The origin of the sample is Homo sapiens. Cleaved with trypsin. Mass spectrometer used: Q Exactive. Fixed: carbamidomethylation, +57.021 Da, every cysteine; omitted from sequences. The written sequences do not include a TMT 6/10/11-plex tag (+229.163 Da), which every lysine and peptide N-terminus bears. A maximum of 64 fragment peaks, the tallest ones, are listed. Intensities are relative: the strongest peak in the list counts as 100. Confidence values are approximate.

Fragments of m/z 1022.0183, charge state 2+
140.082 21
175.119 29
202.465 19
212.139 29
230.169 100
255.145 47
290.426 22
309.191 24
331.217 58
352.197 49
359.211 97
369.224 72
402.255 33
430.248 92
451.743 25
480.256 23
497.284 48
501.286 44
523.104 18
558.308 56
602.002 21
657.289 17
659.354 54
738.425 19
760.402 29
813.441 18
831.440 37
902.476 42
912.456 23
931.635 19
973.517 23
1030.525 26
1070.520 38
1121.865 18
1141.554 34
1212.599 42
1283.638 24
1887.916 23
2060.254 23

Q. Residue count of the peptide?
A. The peptide has 20 residues.

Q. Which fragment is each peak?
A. 175.119 is y1, 369.224 is y3, 497.284 is y4, 912.456 is y9, 1070.520 is y11, 1141.554 is y12, 1212.599 is y13, 1283.638 is y14, 359.211 is b1, 430.248 is b2, 501.286 is b3, 558.308 is b4, 659.354 is b5, 760.402 is b6, 831.440 is b7, 902.476 is b8, 973.517 is b9, 1030.525 is b10, 255.145 is y2-NH3, 352.197 is y3-NH3, 480.256 is y4-NH3, 331.217 is a1, 402.255 is a2, 230.169 is whole tag

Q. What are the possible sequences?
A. EAAGTTAAAGTGGATEQPPR
Estimated probability: 99%
Competing matches: none in contention

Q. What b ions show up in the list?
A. b1, b2, b3, b4, b5, b6, b7, b8, b9 and b10.